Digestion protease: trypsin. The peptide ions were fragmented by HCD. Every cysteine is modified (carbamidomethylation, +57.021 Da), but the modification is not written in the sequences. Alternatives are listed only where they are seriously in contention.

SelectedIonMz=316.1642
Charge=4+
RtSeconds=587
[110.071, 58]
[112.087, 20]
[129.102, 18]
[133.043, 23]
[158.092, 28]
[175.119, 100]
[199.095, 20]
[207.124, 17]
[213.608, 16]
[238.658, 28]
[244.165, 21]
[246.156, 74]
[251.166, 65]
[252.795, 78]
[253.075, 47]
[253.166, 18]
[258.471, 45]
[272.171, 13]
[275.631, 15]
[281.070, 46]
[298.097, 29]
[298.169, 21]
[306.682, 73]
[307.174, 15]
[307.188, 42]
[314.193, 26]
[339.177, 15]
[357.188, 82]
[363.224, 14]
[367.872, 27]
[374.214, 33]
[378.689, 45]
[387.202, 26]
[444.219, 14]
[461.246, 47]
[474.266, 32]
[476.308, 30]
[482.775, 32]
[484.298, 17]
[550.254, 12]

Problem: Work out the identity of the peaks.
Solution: 110.071 imm(H); 112.087 imm(R-NH3); 133.043 a1+; 158.092 y1-NH3+; 175.119 y1+; 246.156 y2+; 275.631 b4-NH3++; 298.097 b2+; 339.177 y6-H2O++; 357.188 y3-NH3+; 367.872 y9+++; 374.214 y3+; 444.219 y4-NH3+; 461.246 y4+; 474.266 y8-NH3++; 482.775 y8++; 550.254 b4-NH3+

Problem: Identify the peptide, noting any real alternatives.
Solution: CHLRPHSQAR
Probability correct: 0.99

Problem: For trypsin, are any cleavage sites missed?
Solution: No missed sites.